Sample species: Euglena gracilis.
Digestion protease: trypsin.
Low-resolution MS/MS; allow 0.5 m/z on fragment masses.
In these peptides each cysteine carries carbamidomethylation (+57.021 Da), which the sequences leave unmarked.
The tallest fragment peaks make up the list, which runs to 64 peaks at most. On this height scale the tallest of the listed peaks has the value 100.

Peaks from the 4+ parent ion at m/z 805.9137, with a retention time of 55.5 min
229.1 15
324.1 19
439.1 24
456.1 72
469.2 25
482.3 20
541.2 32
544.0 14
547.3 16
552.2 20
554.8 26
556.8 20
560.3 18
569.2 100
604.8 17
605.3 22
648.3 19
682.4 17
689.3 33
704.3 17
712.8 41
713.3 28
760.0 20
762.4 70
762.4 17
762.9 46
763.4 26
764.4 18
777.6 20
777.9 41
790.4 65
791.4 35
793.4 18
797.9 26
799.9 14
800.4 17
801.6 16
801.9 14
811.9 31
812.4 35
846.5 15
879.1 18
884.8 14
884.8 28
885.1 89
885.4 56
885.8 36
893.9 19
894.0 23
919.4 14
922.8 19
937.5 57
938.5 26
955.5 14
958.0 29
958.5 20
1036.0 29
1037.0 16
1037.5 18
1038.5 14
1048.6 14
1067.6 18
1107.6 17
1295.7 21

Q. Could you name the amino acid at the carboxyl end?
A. R = arginine.

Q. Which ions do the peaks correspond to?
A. 560.3 y5; 689.3 y6 +E; 790.4 y7 +T; 937.5 y8 +F; 469.2 y8^2; 1107.6 y10 +GL; 1295.7 y12 +ST; 712.8 y13^2 +E; 762.4 y14^2 +V; 812.4 y15^2 +V; 894.0 y16^2 +Y; 958.0 y17^2 +E; 1036.0 y19^2 +GV; 885.1 y24^3; 922.8 y25^3 +L; 456.1 b4; 569.2 b5 +L; 1037.5 b9; 800.4 b14^2; 229.1 y2-NH3; 919.4 y8-H2O; 324.1 b3-NH3; 439.1 b4-NH3; 552.2 b5-NH3; 1048.6 b19-H2O^2; 604.8 y11^2 or b11^2; 648.3 b6-H2O or y12^2; 801.6 precursor-H2O^4; 791.4 y7 iso1; 938.5 y8 iso1; 1038.5 b9 iso1

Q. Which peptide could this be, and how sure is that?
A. NPEDLPWGKLGVEYVVESTGLFTEADKAR, 99%

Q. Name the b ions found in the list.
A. b4, b5, b9 and b14.